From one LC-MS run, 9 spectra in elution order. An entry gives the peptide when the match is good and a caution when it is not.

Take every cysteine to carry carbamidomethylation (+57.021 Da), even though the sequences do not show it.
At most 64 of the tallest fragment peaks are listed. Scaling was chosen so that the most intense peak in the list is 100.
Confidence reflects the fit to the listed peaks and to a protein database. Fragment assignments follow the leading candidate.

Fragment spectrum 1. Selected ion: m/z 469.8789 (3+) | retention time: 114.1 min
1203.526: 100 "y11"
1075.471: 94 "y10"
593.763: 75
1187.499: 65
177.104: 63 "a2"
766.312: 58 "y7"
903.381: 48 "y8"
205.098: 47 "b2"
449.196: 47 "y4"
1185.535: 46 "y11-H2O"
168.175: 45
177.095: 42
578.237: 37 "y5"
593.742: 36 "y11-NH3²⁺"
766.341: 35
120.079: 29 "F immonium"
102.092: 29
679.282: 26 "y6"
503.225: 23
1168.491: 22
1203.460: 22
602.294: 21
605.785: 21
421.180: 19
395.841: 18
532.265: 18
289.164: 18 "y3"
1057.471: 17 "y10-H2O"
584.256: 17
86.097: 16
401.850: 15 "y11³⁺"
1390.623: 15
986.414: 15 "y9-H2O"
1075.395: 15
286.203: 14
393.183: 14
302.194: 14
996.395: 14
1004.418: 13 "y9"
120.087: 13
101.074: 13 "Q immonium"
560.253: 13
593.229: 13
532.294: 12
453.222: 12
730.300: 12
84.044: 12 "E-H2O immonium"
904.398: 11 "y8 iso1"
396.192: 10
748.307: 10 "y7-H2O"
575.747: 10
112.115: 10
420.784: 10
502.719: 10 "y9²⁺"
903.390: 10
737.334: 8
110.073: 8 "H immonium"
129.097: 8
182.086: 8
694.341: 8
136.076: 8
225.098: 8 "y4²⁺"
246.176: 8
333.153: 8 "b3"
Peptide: GFQATHSTECGGR [high, 99%]
Modifications: only the fixed ones; Intensity explained: 51%; Backbone bonds with an ion: 9 of 12; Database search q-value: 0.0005; Observed mass: 1406.615 Da

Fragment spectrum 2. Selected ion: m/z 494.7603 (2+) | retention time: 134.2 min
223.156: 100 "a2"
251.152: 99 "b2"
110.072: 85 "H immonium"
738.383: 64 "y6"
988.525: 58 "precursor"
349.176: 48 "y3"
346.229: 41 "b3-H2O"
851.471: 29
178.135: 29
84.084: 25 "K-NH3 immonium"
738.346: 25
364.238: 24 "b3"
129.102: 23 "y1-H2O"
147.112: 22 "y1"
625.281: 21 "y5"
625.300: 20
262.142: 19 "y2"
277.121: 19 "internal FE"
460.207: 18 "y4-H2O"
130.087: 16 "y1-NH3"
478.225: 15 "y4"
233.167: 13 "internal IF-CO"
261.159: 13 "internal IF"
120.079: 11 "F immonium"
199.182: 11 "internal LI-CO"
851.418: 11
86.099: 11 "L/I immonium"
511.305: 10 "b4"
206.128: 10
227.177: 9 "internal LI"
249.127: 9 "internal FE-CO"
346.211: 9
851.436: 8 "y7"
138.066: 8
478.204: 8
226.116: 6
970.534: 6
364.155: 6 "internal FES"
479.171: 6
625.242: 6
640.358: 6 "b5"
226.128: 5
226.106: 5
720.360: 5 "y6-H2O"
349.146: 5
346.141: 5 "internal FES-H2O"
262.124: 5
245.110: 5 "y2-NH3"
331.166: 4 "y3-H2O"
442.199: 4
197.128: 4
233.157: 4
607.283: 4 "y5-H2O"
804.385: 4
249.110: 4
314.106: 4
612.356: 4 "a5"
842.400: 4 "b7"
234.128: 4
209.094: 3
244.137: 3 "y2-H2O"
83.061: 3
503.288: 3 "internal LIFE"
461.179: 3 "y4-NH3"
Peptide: HLIFESDK [high, 99%]
Modifications: none; Intensity explained: 79%; Backbone bonds with an ion: 7 of 7; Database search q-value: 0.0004; Observed mass: 987.506 Da

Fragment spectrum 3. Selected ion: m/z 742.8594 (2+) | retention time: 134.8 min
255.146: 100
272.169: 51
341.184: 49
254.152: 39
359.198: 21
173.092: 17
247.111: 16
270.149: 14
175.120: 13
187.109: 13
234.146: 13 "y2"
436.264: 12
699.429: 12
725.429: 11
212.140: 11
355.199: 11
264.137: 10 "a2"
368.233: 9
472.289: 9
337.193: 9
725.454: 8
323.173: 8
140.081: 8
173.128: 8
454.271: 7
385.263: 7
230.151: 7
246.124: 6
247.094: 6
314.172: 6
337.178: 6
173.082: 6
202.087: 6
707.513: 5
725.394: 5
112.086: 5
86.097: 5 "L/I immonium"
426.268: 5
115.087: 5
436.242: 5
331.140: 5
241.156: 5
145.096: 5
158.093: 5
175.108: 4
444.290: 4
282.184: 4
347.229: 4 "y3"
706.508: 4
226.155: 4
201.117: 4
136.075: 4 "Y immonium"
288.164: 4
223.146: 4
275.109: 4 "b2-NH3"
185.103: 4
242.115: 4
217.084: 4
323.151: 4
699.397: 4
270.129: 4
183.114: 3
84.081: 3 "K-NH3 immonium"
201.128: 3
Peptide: QYASEQTCGLISK [low, 60%]; KTECVYSCAPLR with an M+1 precursor [very low, 5%]
More than one peptide fits the precursor and some of the fragments.
Observed mass: 1483.704 Da

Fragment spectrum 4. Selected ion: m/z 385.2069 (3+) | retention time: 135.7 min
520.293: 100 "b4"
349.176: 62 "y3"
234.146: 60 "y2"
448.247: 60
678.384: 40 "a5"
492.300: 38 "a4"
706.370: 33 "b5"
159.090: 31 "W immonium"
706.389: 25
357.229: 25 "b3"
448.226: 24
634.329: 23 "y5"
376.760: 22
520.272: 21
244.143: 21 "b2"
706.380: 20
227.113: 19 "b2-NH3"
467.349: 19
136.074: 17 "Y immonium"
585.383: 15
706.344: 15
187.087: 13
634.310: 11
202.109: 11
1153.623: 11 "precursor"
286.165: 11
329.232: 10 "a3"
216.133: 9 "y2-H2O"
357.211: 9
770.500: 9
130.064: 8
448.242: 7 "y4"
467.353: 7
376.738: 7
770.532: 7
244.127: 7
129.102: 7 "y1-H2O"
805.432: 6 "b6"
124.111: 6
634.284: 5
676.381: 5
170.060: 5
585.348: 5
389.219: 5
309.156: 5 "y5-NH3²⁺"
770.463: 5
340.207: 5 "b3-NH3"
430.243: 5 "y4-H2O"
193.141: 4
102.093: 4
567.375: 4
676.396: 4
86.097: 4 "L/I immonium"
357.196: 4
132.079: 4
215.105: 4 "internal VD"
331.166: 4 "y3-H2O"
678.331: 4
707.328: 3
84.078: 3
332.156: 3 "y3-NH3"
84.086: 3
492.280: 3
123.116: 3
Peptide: SRLYWVDSK [high, 99%]
Modifications: none; Intensity explained: 58%; Backbone bonds with an ion: 6 of 8; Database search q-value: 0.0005; Observed mass: 1152.599 Da

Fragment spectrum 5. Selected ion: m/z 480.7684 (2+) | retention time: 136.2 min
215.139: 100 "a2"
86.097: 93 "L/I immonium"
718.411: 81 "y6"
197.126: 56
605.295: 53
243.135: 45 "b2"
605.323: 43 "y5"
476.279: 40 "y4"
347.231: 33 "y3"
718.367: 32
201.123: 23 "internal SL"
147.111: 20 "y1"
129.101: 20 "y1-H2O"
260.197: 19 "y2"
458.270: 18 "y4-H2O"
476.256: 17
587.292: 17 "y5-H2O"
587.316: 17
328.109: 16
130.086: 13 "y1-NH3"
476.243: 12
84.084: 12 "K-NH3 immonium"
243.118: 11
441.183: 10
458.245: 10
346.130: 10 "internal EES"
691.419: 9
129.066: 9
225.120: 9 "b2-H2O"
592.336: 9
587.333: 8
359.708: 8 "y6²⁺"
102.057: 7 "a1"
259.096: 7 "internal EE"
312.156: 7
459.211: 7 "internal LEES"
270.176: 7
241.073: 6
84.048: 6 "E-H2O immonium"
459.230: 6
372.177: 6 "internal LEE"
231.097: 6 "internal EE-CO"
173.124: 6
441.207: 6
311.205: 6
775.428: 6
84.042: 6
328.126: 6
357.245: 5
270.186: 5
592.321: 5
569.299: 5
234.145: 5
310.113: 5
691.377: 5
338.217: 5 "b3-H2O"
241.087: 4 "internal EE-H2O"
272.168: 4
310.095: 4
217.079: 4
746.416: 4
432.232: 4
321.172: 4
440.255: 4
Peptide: EILEESLK [high, 99%]
Modifications: none; Intensity explained: 62%; Backbone bonds with an ion: 6 of 7; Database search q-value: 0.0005; Observed mass: 959.522 Da

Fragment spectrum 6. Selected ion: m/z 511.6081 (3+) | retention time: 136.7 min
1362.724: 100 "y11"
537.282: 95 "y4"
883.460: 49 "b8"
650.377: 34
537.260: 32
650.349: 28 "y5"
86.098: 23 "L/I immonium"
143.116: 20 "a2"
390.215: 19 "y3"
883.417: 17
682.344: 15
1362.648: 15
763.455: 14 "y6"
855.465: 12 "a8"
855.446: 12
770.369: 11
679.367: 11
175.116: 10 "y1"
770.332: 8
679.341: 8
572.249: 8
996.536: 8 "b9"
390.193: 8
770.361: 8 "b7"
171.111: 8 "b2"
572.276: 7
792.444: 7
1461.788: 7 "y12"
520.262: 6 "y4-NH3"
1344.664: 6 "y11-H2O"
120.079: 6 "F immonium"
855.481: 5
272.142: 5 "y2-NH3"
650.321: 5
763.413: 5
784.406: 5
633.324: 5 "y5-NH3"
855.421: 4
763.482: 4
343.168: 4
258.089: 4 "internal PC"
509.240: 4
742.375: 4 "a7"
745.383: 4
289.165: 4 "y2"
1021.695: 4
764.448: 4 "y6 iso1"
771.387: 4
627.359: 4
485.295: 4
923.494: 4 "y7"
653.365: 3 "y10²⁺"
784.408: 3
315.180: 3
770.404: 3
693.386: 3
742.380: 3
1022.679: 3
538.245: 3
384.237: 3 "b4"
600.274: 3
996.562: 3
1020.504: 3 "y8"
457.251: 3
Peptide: AVGREPCLIFTNR [high, 99%]
Modifications: only the fixed ones; Intensity explained: 62%; Backbone bonds with an ion: 12 of 12; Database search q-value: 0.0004; Observed mass: 1531.802 Da

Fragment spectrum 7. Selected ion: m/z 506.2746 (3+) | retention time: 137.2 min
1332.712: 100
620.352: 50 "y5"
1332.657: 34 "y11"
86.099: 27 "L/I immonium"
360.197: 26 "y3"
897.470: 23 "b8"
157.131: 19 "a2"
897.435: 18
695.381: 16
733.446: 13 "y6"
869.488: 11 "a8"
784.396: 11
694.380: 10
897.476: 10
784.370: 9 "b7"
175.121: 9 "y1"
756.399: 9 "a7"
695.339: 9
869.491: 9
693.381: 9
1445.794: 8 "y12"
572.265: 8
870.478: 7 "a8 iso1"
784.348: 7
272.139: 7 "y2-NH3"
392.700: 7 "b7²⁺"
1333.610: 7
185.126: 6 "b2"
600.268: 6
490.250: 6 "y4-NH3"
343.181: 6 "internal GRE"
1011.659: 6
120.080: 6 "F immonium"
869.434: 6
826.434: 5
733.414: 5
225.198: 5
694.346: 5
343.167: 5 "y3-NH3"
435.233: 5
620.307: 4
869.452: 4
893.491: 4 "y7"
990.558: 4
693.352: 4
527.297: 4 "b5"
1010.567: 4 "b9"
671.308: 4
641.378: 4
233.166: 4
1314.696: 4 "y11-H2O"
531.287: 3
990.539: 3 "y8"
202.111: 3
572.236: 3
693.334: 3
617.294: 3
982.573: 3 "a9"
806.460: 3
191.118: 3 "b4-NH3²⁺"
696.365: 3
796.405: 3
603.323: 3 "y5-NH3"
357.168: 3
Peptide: AIGREPCLIFANR [high, 99%]
Modifications: only the fixed ones; Intensity explained: 51%; Backbone bonds with an ion: 9 of 12; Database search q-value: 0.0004; Observed mass: 1515.802 Da

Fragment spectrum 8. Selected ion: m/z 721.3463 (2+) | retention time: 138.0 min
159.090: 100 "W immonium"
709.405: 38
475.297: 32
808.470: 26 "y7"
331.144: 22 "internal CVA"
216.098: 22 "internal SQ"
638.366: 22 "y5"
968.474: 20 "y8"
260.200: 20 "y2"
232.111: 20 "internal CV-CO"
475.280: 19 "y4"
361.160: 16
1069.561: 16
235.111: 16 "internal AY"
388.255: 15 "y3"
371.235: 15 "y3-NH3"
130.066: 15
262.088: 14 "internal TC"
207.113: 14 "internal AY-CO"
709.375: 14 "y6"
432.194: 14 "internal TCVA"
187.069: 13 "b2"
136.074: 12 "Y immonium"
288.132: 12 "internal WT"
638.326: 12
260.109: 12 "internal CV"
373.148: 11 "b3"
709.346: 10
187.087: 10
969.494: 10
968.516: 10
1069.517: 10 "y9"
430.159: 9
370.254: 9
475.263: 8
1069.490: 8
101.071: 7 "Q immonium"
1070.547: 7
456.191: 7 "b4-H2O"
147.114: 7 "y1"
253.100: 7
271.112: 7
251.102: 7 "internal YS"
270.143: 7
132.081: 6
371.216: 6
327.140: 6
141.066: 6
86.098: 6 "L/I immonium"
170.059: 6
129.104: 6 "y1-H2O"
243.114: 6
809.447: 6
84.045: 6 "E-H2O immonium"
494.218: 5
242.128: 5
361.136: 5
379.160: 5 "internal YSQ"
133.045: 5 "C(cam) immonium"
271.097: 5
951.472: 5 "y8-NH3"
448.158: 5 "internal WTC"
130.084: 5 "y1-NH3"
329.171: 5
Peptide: GEWTCVAYSQLK [high, 99%]
Modifications: only the fixed ones; Intensity explained: 63%; Backbone bonds with an ion: 10 of 11; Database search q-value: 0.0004; Observed mass: 1440.678 Da

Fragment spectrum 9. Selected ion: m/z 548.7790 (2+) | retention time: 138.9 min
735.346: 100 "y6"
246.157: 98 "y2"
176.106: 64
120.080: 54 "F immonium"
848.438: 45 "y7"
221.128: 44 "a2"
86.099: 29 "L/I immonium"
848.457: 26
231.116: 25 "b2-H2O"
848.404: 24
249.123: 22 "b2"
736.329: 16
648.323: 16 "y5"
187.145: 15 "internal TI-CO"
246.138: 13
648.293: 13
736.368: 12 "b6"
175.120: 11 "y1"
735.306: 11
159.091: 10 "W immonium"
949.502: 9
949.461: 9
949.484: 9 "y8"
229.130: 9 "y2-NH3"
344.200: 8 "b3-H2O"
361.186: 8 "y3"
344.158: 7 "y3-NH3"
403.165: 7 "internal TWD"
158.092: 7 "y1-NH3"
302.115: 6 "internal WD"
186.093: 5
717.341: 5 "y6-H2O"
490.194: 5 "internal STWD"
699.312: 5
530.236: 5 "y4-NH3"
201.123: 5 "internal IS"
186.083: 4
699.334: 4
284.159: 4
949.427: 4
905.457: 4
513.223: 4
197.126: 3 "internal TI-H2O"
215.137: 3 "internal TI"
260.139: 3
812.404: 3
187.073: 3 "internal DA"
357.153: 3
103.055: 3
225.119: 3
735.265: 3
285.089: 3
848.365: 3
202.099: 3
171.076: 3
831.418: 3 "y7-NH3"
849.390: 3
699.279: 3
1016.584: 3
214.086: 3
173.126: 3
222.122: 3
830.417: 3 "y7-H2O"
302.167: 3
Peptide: FTISTWDAR [high, 99%]
Modifications: none; Intensity explained: 68%; Backbone bonds with an ion: 7 of 8; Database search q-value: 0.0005; Observed mass: 1095.543 Da

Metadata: The biological material was derived from Xenopus laevis. Peptides were generated by digestion with trypsin.